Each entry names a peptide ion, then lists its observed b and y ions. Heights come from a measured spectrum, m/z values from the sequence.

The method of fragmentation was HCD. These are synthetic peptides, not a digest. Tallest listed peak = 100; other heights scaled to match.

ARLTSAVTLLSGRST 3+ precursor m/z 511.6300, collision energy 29
120.066	2	y1
300.677	2	b6^2
310.672	5	y6^2
350.211	3	b7^2
400.735	20	b8^2
420.220	35	y4
457.277	3	b9^2
507.252	100	y5
529.309	3	b5
557.335	2	b11^2
600.346	29	b6
620.336	70	y6
663.896	2	b13^2
699.415	27	b7
707.412	1	b14^2
733.420	14	y7
800.462	28	b8
834.468	10	y8
913.547	20	b9

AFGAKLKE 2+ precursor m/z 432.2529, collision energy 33
148.060	35	y1
219.113	29	b2
259.171	1	y4^2
276.134	10	b3
294.689	3	y5^2
323.200	27	y6^2
347.171	5	b4
389.239	24	y3
396.734	58	y7^2
475.266	3	b5
517.334	26	y4
588.372	18	y5
645.393	100	y6
792.461	9	y7

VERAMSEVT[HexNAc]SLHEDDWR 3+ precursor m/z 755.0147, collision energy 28
175.119	3	y1
361.198	100	y2
385.219	2	b3
429.180	14	y6^2
476.225	6	y3
485.723	2	y7^2
529.239	3	y8^2
591.252	3	y4
720.295	9	y5
803.372	7	b7
857.354	18	y6
902.440	5	b8
951.923	7	b15^2
970.438	2	y7
1057.470	4	y8

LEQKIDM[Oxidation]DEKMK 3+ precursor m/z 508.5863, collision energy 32
147.113	47	y1
243.134	72	b2
268.149	5	y4^2
278.153	43	y2
325.663	2	y5^2
364.203	3	b6^2
371.193	9	b3
399.180	7	y6^2
406.248	21	y3
456.694	7	y7^2
499.287	16	b4
513.236	12	y8^2
535.291	31	y4
559.755	7	b9^2
577.283	52	y9^2
612.372	7	b5
623.803	26	b10^2
641.312	59	y10^2
650.318	22	y5
689.323	9	b11^2
705.834	100	y11^2
727.398	5	b6
797.353	22	y6
912.380	41	y7
1025.464	36	y8
1118.503	7	b9
1153.559	9	y9

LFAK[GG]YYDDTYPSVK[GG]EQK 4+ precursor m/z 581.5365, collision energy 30
147.113	9	y1
261.160	29	b2
275.171	7	y2
287.671	2	b4^2
323.680	2	y4^2
332.197	5	b3
373.214	3	y5^2
404.214	8	y3
465.256	91	y7^2
546.788	14	y8^2
574.335	6	b4
597.312	1	y9^2
616.285	2	b9^2
646.352	34	y4
654.825	1	y10^2
712.339	2	y11^2
737.398	8	b5
745.420	14	y5
832.452	23	y6
875.402	1	y13^2
929.505	100	y7
1092.568	6	y8
1231.563	4	b9
1394.626	1	b10

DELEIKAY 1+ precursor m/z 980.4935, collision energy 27
245.077	15	b2
358.161	27	b3
381.213	46	y3
487.203	100	b4
494.297	17	y4
600.288	30	b5
623.340	4	y5
728.383	5	b6
736.424	5	y6
799.420	56	b7
865.467	4	y7